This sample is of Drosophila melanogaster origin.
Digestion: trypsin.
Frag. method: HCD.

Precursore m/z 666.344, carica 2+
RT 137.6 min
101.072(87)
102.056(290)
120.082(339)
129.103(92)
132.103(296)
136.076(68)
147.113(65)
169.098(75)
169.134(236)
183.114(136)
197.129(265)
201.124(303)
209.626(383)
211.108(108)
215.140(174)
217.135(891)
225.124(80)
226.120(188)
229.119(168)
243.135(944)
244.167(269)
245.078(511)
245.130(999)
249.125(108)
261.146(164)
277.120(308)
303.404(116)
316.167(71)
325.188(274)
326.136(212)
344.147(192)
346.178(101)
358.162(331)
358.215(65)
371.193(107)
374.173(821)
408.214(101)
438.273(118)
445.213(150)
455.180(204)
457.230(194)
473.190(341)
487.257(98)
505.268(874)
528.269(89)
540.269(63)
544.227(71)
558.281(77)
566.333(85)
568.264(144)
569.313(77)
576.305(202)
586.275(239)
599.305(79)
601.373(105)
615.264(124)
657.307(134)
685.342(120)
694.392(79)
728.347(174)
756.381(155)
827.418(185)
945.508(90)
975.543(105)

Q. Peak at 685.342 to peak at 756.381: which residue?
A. That is a gap of 71.039, so it matches alanine (A) (residue mass 71.037).

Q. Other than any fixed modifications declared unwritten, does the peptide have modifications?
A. No, there is none to report.

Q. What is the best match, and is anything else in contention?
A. EVDEIVAAPFEL, very high, 99%

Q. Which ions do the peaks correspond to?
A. 102.056 (a1), 120.082 (imm F), 132.103 (y1), 169.098 (internal-AP), 201.124 (a2), 211.108 (b2-18), 217.135 (internal-PF-28), 229.119 (b2), 243.135 (y2-18), 245.078 (internal-DE), 245.130 (internal-PF), 249.125 (internal-FE-28), 261.146 (y2), 277.120 (internal-FE), 316.167 (internal-APF), 326.136 (b3-18), 344.147 (b3), 358.162 (internal-DEI), 374.173 (internal-PFE), 408.214 (y3), 445.213 (internal-APFE), 455.180 (b4-18), 457.230 (internal-VDEI), 473.190 (b4), 487.257 (y4-18), 505.268 (y4), 558.281 (a5), 568.264 (b5-18), 576.305 (y5), 586.275 (b5), 685.342 (b6), 756.381 (b7), 827.418 (b8)

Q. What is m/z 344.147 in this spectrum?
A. The signal at m/z 344.147 is annotated b3: the first 3 residues (EVD), charge 1+.